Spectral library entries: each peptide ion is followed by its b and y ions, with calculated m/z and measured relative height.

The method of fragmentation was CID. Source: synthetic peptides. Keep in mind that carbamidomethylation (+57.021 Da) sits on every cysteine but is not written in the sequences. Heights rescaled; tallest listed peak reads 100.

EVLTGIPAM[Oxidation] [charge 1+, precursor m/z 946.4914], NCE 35
  productMz: 334.143; relInt: 100; label: y3
  productMz: 447.227; relInt: 2; label: y4
  productMz: 500.271; relInt: 8; label: b5
  productMz: 504.249; relInt: 4; label: y5
  productMz: 605.296; relInt: 8; label: y6
  productMz: 613.356; relInt: 48; label: b6
  productMz: 710.408; relInt: 1; label: b7
  productMz: 718.380; relInt: 10; label: y7
  productMz: 781.445; relInt: 9; label: b8

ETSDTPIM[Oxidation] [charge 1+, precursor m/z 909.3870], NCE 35
  productMz: 279.137; relInt: 2; label: y2
  productMz: 376.190; relInt: 100; label: y3
  productMz: 477.238; relInt: 8; label: y4
  productMz: 534.204; relInt: 3; label: b5
  productMz: 592.265; relInt: 2; label: y5
  productMz: 679.297; relInt: 4; label: y6
  productMz: 744.341; relInt: 13; label: b7
  productMz: 780.344; relInt: 2; label: y7

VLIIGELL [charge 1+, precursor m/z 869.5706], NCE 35
  productMz: 326.244; relInt: 5; label: b3
  productMz: 439.328; relInt: 8; label: b4
  productMz: 496.349; relInt: 2; label: b5
  productMz: 544.334; relInt: 20; label: y5
  productMz: 625.392; relInt: 60; label: b6
  productMz: 657.418; relInt: 7; label: y6
  productMz: 738.476; relInt: 100; label: b7
  productMz: 770.502; relInt: 3; label: y7

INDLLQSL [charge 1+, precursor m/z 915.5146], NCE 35
  productMz: 343.161; relInt: 29; label: b3
  productMz: 347.193; relInt: 10; label: y3
  productMz: 456.245; relInt: 39; label: b4
  productMz: 460.277; relInt: 10; label: y4
  productMz: 569.329; relInt: 51; label: b5
  productMz: 573.361; relInt: 6; label: y5
  productMz: 688.388; relInt: 7; label: y6
  productMz: 697.388; relInt: 100; label: b6
  productMz: 784.420; relInt: 60; label: b7
  productMz: 802.430; relInt: 4; label: y7

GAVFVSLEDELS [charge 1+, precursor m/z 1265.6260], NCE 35
  productMz: 474.271; relInt: 2; label: b5
  productMz: 561.303; relInt: 1; label: b6
  productMz: 674.387; relInt: 3; label: b7
  productMz: 705.330; relInt: 2; label: y6
  productMz: 792.362; relInt: 4; label: y7
  productMz: 803.430; relInt: 10; label: b8
  productMz: 891.431; relInt: 2; label: y8
  productMz: 918.457; relInt: 9; label: b9
  productMz: 1038.499; relInt: 3; label: y9
  productMz: 1047.499; relInt: 45; label: b10
  productMz: 1160.583; relInt: 100; label: b11

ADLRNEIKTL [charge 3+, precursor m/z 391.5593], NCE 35
  productMz: 181.126; relInt: 1; label: y3^2+
  productMz: 187.071; relInt: 15; label: b2
  productMz: 228.632; relInt: 2; label: b4^2+
  productMz: 233.150; relInt: 2; label: y2
  productMz: 237.668; relInt: 1; label: y4^2+
  productMz: 285.653; relInt: 2; label: b5^2+
  productMz: 300.155; relInt: 1; label: b3
  productMz: 302.189; relInt: 2; label: y5^2+
  productMz: 350.175; relInt: 9; label: b6^2+
  productMz: 359.211; relInt: 3; label: y6^2+
  productMz: 361.245; relInt: 13; label: y3
  productMz: 406.717; relInt: 2; label: b7^2+
  productMz: 437.261; relInt: 17; label: y7^2+
  productMz: 456.257; relInt: 3; label: b4
  productMz: 470.764; relInt: 3; label: b8^2+
  productMz: 474.329; relInt: 17; label: y4
  productMz: 493.803; relInt: 100; label: y8^2+
  productMz: 521.288; relInt: 7; label: b9^2+
  productMz: 551.317; relInt: 32; label: y9^2+
  productMz: 570.299; relInt: 1; label: b5
  productMz: 603.371; relInt: 1; label: y5
  productMz: 699.342; relInt: 2; label: b6
  productMz: 717.414; relInt: 1; label: y6

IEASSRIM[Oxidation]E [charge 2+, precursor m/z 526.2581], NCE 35
  productMz: 243.134; relInt: 45; label: b2
  productMz: 295.096; relInt: 11; label: y2
  productMz: 314.171; relInt: 11; label: b3
  productMz: 326.160; relInt: 2; label: y5^2+
  productMz: 401.203; relInt: 4; label: b4
  productMz: 405.195; relInt: 4; label: y7^2+
  productMz: 408.180; relInt: 6; label: y3
  productMz: 452.731; relInt: 36; label: b8^2+
  productMz: 469.716; relInt: 10; label: y8^2+
  productMz: 488.235; relInt: 3; label: b5
  productMz: 564.281; relInt: 5; label: y4
  productMz: 644.336; relInt: 8; label: b6
  productMz: 651.313; relInt: 11; label: y5
  productMz: 738.345; relInt: 20; label: y6
  productMz: 757.420; relInt: 15; label: b7
  productMz: 809.382; relInt: 100; label: y7
  productMz: 904.456; relInt: 7; label: b8
  productMz: 938.425; relInt: 5; label: y8

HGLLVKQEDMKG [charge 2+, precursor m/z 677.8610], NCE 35
  productMz: 195.088; relInt: 5; label: b2
  productMz: 204.134; relInt: 4; label: y2
  productMz: 308.172; relInt: 16; label: b3
  productMz: 324.713; relInt: 1; label: b6^2+
  productMz: 335.175; relInt: 28; label: y3
  productMz: 354.155; relInt: 1; label: y6^2+
  productMz: 388.742; relInt: 5; label: b7^2+
  productMz: 418.203; relInt: 3; label: y7^2+
  productMz: 421.256; relInt: 22; label: b4
  productMz: 450.202; relInt: 11; label: y4
  productMz: 453.264; relInt: 3; label: b8^2+
  productMz: 467.737; relInt: 4; label: y8^2+
  productMz: 510.777; relInt: 5; label: b9^2+
  productMz: 520.324; relInt: 48; label: b5
  productMz: 524.279; relInt: 2; label: y9^2+
  productMz: 576.298; relInt: 24; label: b10^2+
  productMz: 579.244; relInt: 16; label: y5
  productMz: 580.821; relInt: 9; label: y10^2+
  productMz: 609.332; relInt: 38; label: y11^2+
  productMz: 640.345; relInt: 100; label: b11^2+
  productMz: 648.419; relInt: 12; label: b6
  productMz: 707.303; relInt: 10; label: y6
  productMz: 776.478; relInt: 3; label: b7
  productMz: 835.398; relInt: 30; label: y7
  productMz: 905.520; relInt: 19; label: b8
  productMz: 934.466; relInt: 27; label: y8
  productMz: 1020.547; relInt: 93; label: b9
  productMz: 1047.550; relInt: 23; label: y9
  productMz: 1151.588; relInt: 35; label: b10
  productMz: 1160.634; relInt: 19; label: y10
  productMz: 1217.656; relInt: 8; label: y11